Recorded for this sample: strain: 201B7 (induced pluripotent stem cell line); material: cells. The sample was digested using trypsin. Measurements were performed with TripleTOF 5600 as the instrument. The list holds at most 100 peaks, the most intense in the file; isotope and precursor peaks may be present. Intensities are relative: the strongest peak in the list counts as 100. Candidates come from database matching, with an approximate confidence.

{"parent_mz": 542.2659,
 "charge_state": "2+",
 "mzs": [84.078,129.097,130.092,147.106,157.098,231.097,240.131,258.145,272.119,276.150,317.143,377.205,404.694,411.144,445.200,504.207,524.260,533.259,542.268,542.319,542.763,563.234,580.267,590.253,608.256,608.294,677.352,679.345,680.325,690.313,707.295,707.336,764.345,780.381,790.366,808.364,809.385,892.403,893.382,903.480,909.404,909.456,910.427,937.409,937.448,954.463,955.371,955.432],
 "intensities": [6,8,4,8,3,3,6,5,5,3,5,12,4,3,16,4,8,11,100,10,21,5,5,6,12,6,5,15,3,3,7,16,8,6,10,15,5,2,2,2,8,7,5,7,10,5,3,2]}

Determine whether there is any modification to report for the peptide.
Affirmative: carbamidomethylation on C2.

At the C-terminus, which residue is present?
Residue: lysine (K).

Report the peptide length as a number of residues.
Peptide length = 8 residues.

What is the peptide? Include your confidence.
RC(cam)QYVTEK
Confidence: very high

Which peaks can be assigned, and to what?
- 231.10: int TE
- 258.15: y(2)-H2O
- 276.15: y(2)
- 317.14: b(2)
- 377.21: y(3)
- 404.69: b(6)++
- 445.20: b(3)
- 533.26: parent-H2O++
- 542.27: parent++
- 580.27: a(4)
- 590.25: b(4)-H2O
- 608.26: b(4)
- 690.31: b(5)-NH3
- 707.34: b(5)
- 780.38: a(6)
- 790.37: b(6)-H2O
- 808.36: b(6)
- 909.40: y(7)-H2O
- 937.41: b(7)

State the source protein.
Fructose-bisphosphate aldolase C (ALDOC, P09972), residues 201 to 208 (other genes whose proteins hold it: 1).

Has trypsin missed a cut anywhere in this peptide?
1 missed, following R1.

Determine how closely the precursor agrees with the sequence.
Referenced to the computed m/z of 542.2662, the error is -0.6 ppm.